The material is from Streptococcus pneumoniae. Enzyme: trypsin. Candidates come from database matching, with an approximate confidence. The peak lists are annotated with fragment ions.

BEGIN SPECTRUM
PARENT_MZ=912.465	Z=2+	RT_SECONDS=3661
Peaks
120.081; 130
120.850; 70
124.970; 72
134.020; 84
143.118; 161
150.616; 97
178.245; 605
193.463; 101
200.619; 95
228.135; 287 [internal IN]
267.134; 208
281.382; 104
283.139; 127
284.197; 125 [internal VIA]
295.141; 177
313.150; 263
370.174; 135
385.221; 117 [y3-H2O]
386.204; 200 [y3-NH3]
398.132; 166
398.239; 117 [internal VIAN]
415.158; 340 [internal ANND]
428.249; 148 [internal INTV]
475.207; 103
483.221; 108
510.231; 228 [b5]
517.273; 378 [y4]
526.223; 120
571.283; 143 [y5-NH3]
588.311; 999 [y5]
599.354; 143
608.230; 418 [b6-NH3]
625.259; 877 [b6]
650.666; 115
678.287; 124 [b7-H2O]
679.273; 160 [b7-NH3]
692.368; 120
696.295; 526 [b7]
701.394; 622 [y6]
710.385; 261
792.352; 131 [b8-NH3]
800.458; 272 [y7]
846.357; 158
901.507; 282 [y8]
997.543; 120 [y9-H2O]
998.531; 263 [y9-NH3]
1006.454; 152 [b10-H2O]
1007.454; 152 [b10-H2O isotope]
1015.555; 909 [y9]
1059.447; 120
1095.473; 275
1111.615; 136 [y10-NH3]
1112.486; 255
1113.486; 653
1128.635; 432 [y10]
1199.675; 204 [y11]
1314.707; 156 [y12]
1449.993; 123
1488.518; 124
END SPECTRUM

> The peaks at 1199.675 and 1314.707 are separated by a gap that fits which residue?
The step is 115.032; aspartate (D) has residue mass 115.027 and matches it.

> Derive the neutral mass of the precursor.
Using (m/z − 1.00728) × 2, the mass is 1822.915 Da.

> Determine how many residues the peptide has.
Residue count: 17.

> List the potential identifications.
1) [-17.0265]-QVANNDAINTVIANQQK | 99%

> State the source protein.
Peptidoglycan hydrolase PcsB (pcsB, A0A0H2US70), residues 165 to 181.

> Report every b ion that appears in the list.
b5, b6 and b7.

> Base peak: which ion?
Assignment for m/z 588.311: y5, i.e. the last 5 residues (ANQQK), charge 1+.

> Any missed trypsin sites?
Missed sites: 0.